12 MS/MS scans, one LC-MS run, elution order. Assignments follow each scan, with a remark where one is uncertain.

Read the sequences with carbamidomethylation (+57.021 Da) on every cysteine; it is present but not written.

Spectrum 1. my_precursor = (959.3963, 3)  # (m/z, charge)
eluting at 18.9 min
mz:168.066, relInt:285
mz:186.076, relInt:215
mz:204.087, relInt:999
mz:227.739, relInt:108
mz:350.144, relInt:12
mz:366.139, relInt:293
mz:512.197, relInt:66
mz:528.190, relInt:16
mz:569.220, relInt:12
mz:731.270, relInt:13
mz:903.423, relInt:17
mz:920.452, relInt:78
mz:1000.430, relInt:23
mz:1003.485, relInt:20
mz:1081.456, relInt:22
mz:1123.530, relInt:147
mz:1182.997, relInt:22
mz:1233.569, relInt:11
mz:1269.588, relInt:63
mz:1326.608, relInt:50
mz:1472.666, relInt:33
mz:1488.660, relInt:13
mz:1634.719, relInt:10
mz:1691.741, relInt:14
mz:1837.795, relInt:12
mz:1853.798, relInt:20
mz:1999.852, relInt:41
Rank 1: unknown

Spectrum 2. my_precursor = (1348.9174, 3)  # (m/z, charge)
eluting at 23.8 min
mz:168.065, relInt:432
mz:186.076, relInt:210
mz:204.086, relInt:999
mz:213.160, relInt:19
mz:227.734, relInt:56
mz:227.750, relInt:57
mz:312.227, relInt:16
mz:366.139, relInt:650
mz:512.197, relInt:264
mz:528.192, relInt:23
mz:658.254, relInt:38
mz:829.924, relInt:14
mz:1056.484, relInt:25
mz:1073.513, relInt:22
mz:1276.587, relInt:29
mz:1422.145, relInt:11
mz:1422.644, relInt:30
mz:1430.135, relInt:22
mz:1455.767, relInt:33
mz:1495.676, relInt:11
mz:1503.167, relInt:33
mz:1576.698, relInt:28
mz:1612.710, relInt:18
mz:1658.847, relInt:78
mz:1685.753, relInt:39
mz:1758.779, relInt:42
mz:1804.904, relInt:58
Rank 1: VLVAPPSEEANTTK with an N-glycan of about 2588 Da, composition not settled, taking the precursor as the M+1 isotope peak
Certainty: fairly confident, 90%
Alternative assignments: n/a
Explained peaks:
1073.51,y10
213.16,b2 +VL
312.23,b3 +V
1056.48,y10-NH3
168.07,oxonium HexNAc-2H2O
186.08,oxonium HexNAc-H2O
204.09,oxonium HexNAc
366.14,oxonium HexHexNAc
512.20,oxonium HexHexNAcFuc
528.19,oxonium Hex2HexNAc
829.92,Y1^2+
1455.77,Y0
1658.85,Y1
1804.90,Y1+Fuc

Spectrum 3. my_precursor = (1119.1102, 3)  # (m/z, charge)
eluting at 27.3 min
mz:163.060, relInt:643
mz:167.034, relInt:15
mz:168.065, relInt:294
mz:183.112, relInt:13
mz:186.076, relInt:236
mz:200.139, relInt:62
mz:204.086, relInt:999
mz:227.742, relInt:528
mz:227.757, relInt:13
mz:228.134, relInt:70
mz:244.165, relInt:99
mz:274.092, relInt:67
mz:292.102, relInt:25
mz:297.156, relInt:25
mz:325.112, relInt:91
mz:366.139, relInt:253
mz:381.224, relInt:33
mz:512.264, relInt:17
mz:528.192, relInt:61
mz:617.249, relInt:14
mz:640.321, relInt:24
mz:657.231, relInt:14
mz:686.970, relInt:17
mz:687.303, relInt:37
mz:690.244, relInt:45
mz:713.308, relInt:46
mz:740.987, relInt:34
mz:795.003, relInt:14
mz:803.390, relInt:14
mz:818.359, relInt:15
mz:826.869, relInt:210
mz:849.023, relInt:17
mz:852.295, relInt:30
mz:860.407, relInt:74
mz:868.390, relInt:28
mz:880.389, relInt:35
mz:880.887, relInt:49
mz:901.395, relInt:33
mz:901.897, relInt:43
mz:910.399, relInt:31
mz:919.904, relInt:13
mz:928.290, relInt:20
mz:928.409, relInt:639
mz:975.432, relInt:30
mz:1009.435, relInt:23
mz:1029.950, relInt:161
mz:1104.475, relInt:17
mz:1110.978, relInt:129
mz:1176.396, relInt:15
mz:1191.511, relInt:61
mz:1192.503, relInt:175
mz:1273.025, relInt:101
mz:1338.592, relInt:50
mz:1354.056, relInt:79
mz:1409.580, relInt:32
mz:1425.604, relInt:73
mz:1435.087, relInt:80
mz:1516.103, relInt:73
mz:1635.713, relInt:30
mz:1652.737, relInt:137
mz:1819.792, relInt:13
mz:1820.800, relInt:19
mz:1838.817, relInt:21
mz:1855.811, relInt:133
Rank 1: NLSFSEDGYQMHPK with an N-glycan of about 1703 Da, composition not settled
Certainty: fairly confident, 90%
Alternative assignments: n/a
Explained peaks:
244.17,y2 +PK
381.22,y3 +H
512.26,y4 +M
640.32,y5 +Q
803.39,y6 +Y
860.41,y7 +G
975.43,y8 +D
1104.48,y9 +E
1191.51,y10 +S
1425.60,y12 +SF
713.31,y12^2+
228.13,b2 +NL
1409.58,b12
297.16,b3-H2O
200.14,a2
168.07,oxonium HexNAc-2H2O
186.08,oxonium HexNAc-H2O
204.09,oxonium HexNAc
366.14,oxonium HexHexNAc
528.19,oxonium Hex2HexNAc
686.97,Y2^3+
740.99,Y3^3+
795.00,Y4^3+
826.87,Y0^2+
849.02,Y5^3+
928.41,Y1^2+
1029.95,Y2^2+
1110.98,Y3^2+
1273.03,Y5^2+
1652.74,Y0
1855.81,Y1
687.30,Y2^3+ isotope

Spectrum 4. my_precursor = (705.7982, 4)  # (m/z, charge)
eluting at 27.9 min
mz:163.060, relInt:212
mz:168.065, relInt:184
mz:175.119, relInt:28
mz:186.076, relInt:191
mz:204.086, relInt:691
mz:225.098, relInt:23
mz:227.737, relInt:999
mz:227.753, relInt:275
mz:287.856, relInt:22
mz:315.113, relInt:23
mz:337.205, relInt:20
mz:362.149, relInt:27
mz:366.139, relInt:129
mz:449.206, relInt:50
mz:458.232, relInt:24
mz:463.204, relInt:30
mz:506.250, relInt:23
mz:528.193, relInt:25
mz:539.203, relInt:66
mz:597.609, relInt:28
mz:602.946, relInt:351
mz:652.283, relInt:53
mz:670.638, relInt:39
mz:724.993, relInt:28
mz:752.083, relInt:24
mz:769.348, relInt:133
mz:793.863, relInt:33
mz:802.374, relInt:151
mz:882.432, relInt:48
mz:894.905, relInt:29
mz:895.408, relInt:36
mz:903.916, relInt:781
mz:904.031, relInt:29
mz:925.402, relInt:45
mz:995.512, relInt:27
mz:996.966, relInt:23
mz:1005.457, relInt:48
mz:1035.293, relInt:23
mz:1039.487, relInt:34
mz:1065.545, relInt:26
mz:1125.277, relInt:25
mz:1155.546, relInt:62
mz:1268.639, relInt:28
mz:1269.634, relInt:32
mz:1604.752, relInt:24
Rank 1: GPCSHLCLINYN(+1216.42)R
Certainty: fairly confident, 90%
Alternative assignments: n/a
Monoisotopic mass: 2819.1624 Da | Error: +0.5 ppm | Matched intensity: 55% | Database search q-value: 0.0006
Explained peaks:
175.12,y1 +R
1065.55,y8
315.11,b3 +GPC
539.20,b5 +SH
652.28,b6 +L
925.40,b8 +CL
463.20,b8^2+
168.07,oxonium HexNAc-2H2O
186.08,oxonium HexNAc-H2O
204.09,oxonium HexNAc
366.14,oxonium HexHexNAc
528.19,oxonium Hex2HexNAc
602.95,Y1^3+
670.64,Y2^3+
802.37,Y0^2+
903.92,Y1^2+
1005.46,Y2^2+
225.10,int SH

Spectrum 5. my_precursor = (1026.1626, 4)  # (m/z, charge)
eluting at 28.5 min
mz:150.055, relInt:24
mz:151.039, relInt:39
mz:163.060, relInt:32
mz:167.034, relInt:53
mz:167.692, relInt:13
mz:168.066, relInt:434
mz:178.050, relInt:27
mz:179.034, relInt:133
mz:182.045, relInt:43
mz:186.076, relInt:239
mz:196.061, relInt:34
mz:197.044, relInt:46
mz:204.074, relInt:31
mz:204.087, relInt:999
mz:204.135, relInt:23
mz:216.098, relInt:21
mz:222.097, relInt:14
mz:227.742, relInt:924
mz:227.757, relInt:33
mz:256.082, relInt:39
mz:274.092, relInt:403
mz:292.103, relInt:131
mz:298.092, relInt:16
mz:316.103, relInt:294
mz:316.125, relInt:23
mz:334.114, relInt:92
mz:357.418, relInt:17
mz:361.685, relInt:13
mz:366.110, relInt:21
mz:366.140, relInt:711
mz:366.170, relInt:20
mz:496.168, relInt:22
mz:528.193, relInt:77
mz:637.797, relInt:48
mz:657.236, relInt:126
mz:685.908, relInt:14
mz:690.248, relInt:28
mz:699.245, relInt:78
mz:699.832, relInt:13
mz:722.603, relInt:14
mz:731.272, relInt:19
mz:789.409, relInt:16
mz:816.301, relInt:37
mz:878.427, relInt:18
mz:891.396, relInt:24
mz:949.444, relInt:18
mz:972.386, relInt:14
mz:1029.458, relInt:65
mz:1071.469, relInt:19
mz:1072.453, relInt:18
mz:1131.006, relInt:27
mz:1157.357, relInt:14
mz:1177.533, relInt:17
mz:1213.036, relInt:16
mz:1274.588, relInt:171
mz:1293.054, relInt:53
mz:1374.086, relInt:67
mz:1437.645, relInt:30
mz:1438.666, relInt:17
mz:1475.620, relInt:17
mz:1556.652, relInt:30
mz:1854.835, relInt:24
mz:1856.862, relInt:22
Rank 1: N(+2245.80)TTTYPPMCSQDGVVGK selected as M+1
Certainty: fairly confident, 90%
Alternative assignments: n/a
Monoisotopic mass: 4099.6278 Da | Matched intensity: 61% | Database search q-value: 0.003
Explained peaks:
204.14,y2 +GK
789.41,y8
949.44,y9 +C
1177.53,y11 +PM
1274.59,y12 +P
637.80,y12^2+
1437.65,y13 +Y
216.10,b2 +NT
168.07,oxonium HexNAc-2H2O
186.08,oxonium HexNAc-H2O
204.09,oxonium HexNAc
274.09,oxonium NeuAc-H2O
292.10,oxonium NeuAc
366.14,oxonium HexHexNAc
528.19,oxonium Hex2HexNAc
657.24,oxonium HexHexNAcNeuAc
1029.46,Y1^2+
1131.01,Y2^2+
1293.05,Y4^2+
1374.09,Y5^2+
1854.84,Y0

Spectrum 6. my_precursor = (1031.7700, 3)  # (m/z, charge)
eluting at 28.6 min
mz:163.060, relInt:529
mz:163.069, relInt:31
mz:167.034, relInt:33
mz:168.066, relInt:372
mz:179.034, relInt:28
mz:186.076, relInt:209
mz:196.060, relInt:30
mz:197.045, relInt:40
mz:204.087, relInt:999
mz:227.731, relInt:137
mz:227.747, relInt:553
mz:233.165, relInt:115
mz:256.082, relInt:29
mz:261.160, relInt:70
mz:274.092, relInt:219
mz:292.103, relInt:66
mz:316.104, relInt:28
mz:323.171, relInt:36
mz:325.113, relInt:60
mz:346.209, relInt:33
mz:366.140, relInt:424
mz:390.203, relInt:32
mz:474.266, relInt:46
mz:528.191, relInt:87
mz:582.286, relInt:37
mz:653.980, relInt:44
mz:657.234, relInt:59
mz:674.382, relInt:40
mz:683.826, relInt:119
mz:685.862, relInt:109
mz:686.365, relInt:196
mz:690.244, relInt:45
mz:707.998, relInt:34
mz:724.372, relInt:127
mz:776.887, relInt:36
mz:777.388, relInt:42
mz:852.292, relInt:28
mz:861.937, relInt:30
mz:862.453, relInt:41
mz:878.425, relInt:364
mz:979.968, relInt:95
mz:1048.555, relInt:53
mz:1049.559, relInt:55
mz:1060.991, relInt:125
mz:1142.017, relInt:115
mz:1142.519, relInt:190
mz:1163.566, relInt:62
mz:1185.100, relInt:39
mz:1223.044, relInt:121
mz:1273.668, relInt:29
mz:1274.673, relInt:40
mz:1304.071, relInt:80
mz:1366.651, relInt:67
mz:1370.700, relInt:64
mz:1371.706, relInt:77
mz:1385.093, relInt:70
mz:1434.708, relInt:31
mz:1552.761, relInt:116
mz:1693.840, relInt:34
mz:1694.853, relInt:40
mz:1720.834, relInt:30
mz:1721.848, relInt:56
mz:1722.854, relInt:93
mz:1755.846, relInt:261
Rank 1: FLEPYNDSIQAQK plus an N-glycan near 1541 Da; its composition is open
Certainty: fairly confident, 90%
Alternative assignments: n/a
Explained peaks:
346.21,y3 +AQK
474.27,y4 +Q
674.38,y6 +SI
1163.57,y10
582.29,y10^2+
261.16,b2 +FL
390.20,b3 +E
233.17,a2
168.07,oxonium HexNAc-2H2O
186.08,oxonium HexNAc-H2O
204.09,oxonium HexNAc
366.14,oxonium HexHexNAc
528.19,oxonium Hex2HexNAc
776.89,Y0^2+
878.43,Y1^2+
979.97,Y2^2+
1060.99,Y3^2+
1142.02,Y4^2+
1223.04,Y5^2+
1552.76,Y0
1755.85,Y1
777.39,Y0^2+ isotope
1142.52,Y4^2+ isotope

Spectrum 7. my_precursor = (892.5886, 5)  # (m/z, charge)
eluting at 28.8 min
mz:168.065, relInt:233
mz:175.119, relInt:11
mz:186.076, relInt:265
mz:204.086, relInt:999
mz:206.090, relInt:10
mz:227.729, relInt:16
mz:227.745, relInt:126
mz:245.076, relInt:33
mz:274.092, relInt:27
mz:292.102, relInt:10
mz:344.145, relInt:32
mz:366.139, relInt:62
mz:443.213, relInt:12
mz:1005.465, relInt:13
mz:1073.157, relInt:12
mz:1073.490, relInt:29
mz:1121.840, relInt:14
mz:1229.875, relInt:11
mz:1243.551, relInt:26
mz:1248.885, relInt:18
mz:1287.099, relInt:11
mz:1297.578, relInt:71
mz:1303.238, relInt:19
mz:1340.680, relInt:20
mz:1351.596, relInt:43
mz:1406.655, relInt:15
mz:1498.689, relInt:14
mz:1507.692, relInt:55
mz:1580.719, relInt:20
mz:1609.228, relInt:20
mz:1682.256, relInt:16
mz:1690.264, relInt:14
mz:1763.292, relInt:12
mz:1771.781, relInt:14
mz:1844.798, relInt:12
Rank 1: EDVVFTCQVEHDSQPAITENHTVR carrying about 1648 Da of N-glycan of unsettled composition
Certainty: fairly confident, 90%
Alternative assignments: n/a
Explained peaks:
175.12,y1 +R
245.08,b2 +ED
344.15,b3 +V
443.21,b4 +V
168.07,oxonium HexNAc-2H2O
186.08,oxonium HexNAc-H2O
204.09,oxonium HexNAc
366.14,oxonium HexHexNAc
1005.47,Y1^3+
1073.16,Y2^3+
1121.84,Y2+Fuc^3+
1507.69,Y1^2+
1580.72,Y1+Fuc^2+
1609.23,Y2^2+
1682.26,Y2+Fuc^2+
1690.26,Y3^2+
1073.49,Y2^3+ isotope

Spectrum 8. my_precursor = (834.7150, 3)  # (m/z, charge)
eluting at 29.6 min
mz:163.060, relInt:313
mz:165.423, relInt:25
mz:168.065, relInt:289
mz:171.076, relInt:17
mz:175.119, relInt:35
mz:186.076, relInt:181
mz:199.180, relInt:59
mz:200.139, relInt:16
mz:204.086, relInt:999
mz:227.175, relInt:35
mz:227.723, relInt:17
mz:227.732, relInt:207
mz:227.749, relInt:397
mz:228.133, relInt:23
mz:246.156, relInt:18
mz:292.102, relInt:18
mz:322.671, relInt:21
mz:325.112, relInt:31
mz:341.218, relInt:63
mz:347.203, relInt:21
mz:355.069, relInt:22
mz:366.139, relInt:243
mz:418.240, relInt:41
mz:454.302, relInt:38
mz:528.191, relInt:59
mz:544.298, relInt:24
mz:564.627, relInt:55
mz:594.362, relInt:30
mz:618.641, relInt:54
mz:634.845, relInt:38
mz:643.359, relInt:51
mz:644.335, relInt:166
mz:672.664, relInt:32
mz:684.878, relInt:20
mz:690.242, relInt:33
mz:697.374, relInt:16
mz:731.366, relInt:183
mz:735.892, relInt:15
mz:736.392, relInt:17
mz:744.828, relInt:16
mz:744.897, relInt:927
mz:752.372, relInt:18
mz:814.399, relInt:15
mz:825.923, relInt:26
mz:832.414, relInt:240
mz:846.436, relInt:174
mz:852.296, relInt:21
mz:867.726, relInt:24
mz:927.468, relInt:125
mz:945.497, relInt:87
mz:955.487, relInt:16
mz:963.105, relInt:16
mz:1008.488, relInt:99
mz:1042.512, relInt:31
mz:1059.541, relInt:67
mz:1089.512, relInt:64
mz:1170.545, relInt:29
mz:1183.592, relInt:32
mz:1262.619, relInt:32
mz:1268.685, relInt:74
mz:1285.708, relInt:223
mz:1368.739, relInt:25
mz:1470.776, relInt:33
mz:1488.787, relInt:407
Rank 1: LLNLTSPEATAR carrying about 1216 Da of N-glycan of unsettled composition
Certainty: fairly confident, 90%
Alternative assignments: n/a
Explained peaks:
175.12,y1 +R
246.16,y2 +A
347.20,y3 +T
418.24,y4 +A
644.34,y6 +PE
322.67,y6^2+
731.37,y7 +S
832.41,y8 +T
945.50,y9 +L
1059.54,y10 +N
227.18,b2 +LL
341.22,b3 +N
454.30,b4 +L
814.40,y8-H2O
1042.51,y10-NH3
199.18,a2
168.07,oxonium HexNAc-2H2O
186.08,oxonium HexNAc-H2O
204.09,oxonium HexNAc
366.14,oxonium HexHexNAc
528.19,oxonium Hex2HexNAc
564.63,Y2^3+
618.64,Y3^3+
643.36,Y0^2+
672.66,Y4^3+
744.90,Y1^2+
846.44,Y2^2+
927.47,Y3^2+
1008.49,Y4^2+
1089.51,Y5^2+
1285.71,Y0
1488.79,Y1
200.14,int LN-CO
228.13,int LN

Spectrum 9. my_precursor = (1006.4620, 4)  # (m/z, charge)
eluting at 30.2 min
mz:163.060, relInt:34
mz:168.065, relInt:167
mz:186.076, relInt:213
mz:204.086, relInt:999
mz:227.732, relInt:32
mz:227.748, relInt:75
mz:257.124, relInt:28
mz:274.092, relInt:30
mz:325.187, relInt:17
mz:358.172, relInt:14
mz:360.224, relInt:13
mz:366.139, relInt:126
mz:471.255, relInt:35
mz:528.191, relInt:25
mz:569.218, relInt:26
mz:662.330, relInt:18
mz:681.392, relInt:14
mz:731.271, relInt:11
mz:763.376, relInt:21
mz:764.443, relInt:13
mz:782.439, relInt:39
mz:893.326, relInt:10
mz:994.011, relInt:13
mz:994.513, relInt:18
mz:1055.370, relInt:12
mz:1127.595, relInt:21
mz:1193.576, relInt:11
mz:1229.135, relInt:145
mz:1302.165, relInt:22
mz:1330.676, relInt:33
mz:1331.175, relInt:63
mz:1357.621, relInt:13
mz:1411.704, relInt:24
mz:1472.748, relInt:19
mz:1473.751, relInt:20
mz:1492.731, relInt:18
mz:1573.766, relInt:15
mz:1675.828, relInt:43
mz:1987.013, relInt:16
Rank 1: ITQQPLTPASQVN(+1768.64)LTCQVQK
Certainty: fairly confident, 90%
Alternative assignments: n/a
Monoisotopic mass: 4021.8182 Da | Error: +0.2 ppm | Matched intensity: 85% | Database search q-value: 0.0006
Explained peaks:
662.33,y5
763.38,y6 +T
1472.75,y13
471.26,b4
681.39,b6 +PL
782.44,b7 +T
325.19,b3-H2O
168.07,oxonium HexNAc-2H2O
186.08,oxonium HexNAc-H2O
204.09,oxonium HexNAc
366.14,oxonium HexHexNAc
528.19,oxonium Hex2HexNAc
1127.60,Y0^2+
1229.14,Y1^2+
1302.17,Y1+Fuc^2+
1330.68,Y2^2+
1411.70,Y3^2+
1492.73,Y4^2+
1573.77,Y5^2+
257.12,int QQ
358.17,int TQQ
1331.18,Y2^2+ isotope
1473.75,y13 isotope

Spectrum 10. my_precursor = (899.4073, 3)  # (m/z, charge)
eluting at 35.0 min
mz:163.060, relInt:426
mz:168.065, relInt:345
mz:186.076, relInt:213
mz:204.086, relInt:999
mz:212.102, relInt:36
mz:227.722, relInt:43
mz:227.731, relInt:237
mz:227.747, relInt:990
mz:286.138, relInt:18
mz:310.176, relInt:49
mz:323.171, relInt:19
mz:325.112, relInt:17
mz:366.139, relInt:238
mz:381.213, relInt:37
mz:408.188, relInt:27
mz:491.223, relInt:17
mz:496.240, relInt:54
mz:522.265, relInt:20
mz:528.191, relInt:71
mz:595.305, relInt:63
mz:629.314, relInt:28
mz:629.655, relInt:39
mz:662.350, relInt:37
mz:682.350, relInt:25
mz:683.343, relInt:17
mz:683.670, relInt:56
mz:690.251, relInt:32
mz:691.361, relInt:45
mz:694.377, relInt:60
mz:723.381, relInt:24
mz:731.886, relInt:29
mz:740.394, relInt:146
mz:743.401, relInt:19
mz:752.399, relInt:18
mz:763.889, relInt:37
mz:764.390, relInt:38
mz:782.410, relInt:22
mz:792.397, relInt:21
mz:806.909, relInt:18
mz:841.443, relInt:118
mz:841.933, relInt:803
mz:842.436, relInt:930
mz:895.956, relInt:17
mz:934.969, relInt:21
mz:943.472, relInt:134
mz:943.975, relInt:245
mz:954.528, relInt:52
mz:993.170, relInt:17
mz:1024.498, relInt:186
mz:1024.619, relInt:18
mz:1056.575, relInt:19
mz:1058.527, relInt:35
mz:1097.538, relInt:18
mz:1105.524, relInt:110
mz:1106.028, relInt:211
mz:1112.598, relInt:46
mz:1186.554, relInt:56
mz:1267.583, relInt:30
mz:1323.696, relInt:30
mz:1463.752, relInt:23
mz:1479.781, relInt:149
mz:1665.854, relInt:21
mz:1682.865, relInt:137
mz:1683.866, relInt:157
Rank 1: VGPN(+1216.42)GTLFVVDAYK
Certainty: fairly confident, 90%
Alternative assignments: n/a
Monoisotopic mass: 2695.1998 Da | Error: +0.1 ppm | Matched intensity: 71% | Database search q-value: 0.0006
Explained peaks:
310.18,y2 +YK
381.21,y3 +A
496.24,y4 +D
595.31,y5 +V
694.38,y6 +V
841.44,y7 +F
954.53,y8 +L
1112.60,y10 +GT
1323.70,y12 +PN
662.35,y12^2+
682.35,y13-NH3^2+
408.19,b5-NH3
168.07,oxonium HexNAc-2H2O
186.08,oxonium HexNAc-H2O
204.09,oxonium HexNAc
366.14,oxonium HexHexNAc
528.19,oxonium Hex2HexNAc
629.31,Y2^3+
683.34,Y3^3+
740.39,Y0^2+
841.93,Y1^2+
943.47,Y2^2+
1024.50,Y3^2+
1105.52,Y4^2+
1186.55,Y5^2+
1479.78,Y0
1682.87,Y1
212.10,int PN
286.14,int VDA
842.44,Y1^2+ isotope
943.98,Y2^2+ isotope
1106.03,Y4^2+ isotope
1683.87,Y1 isotope

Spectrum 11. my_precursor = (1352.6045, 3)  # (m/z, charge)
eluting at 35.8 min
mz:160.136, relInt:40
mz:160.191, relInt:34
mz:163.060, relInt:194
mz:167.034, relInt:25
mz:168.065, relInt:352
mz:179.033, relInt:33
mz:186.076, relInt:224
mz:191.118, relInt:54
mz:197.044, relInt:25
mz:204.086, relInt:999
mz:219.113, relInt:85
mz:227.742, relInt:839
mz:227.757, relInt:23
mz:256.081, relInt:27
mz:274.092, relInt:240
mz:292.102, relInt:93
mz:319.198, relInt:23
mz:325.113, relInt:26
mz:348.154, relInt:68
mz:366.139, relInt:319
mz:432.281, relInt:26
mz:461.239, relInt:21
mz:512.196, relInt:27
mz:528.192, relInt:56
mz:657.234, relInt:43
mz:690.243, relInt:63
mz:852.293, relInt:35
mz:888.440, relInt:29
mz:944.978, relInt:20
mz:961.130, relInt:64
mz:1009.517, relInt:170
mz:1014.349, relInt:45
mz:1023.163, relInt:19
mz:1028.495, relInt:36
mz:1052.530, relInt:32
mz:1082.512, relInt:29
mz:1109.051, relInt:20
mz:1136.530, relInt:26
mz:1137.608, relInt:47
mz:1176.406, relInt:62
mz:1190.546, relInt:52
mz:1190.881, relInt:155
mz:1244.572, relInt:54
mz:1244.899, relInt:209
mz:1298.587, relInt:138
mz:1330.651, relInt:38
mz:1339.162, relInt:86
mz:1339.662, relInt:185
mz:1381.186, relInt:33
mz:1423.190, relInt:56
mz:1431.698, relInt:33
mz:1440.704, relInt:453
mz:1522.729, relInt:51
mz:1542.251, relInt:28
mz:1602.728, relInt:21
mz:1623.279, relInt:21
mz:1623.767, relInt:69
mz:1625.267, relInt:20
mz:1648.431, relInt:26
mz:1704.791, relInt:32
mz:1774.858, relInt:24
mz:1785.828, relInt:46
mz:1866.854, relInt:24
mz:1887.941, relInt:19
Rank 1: FAEINGSALCSYNIKPSEYTLTAK, glycosylated (about 1378 Da of glycan, composition uncertain)
Certainty: fairly confident, 90%
Alternative assignments: n/a
Explained peaks:
319.20,y3 +TAK
432.28,y4 +L
1009.52,y9
1137.61,y10 +K
1774.86,y15
1887.94,y16 +L
1109.05,y20^2+
219.11,b2 +FA
348.15,b3 +E
461.24,b4 +I
191.12,a2
168.07,oxonium HexNAc-2H2O
186.08,oxonium HexNAc-H2O
204.09,oxonium HexNAc
366.14,oxonium HexHexNAc
528.19,oxonium Hex2HexNAc
1028.50,Y2^3+
1082.51,Y3^3+
1136.53,Y4^3+
1190.55,Y5^3+
1339.16,Y0^2+
1440.70,Y1^2+
1542.25,Y2^2+
1623.28,Y3^2+
1190.88,Y5^3+ isotope
1339.66,Y0^2+ isotope

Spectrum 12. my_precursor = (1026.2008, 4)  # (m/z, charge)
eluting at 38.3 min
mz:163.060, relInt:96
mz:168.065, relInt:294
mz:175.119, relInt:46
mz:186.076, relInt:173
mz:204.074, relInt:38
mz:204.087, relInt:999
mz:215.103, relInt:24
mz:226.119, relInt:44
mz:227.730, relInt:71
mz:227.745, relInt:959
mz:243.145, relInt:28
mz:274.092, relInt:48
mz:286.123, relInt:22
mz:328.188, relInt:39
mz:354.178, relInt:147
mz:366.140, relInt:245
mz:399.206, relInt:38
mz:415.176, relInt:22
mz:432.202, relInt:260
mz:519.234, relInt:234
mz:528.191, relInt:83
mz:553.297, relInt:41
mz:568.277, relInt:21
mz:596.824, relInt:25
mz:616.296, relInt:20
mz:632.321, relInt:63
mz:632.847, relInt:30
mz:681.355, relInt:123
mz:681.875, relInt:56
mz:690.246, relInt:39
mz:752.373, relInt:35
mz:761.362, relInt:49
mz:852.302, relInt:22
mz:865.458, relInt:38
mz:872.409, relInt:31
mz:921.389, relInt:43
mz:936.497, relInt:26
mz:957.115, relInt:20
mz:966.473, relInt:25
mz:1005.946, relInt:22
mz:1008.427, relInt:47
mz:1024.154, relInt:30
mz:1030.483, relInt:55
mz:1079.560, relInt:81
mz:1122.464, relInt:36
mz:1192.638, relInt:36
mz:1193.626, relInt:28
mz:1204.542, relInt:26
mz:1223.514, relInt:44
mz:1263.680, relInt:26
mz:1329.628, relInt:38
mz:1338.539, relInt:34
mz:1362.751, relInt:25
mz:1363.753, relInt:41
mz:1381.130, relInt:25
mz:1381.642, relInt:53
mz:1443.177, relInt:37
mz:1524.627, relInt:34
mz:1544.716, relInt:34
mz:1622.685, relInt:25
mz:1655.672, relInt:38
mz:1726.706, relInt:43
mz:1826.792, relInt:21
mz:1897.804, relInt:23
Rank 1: VDIPQQPMGIIAVANDTNSCELSPCR with an N-glycan of composition HexNAc2Hex5 (+1216.423 Da) (unlocalised)
Certainty: fairly confident, 90%
Alternative assignments: n/a
Explained peaks:
175.12,y1 +R
432.20,y3 +PC
519.23,y4 +S
632.32,y5 +L
761.36,y6 +E
921.39,y7 +C
1008.43,y8 +S
1122.46,y9 +N
1223.51,y10 +T
1338.54,y11 +D
1622.69,y14 +VAN
215.10,b2 +VD
328.19,b3 +I
553.30,b5 +PQ
681.36,b6 +Q
966.47,b9 +PMG
1079.56,b10 +I
1192.64,b11 +I
1263.68,b12 +A
1362.75,b13 +V
415.18,y3-NH3
168.07,oxonium HexNAc-2H2O
186.08,oxonium HexNAc-H2O
204.09,oxonium HexNAc
366.14,oxonium HexHexNAc
528.19,oxonium Hex2HexNAc
1443.18,Y0^2+
1544.72,Y1^2+
226.12,int PQ
286.12,int PMG
354.18,int PQQ
399.21,int PMGI
1363.75,b13 isotope

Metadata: The digestion used trypsin. Peptide fragmentation: HCD.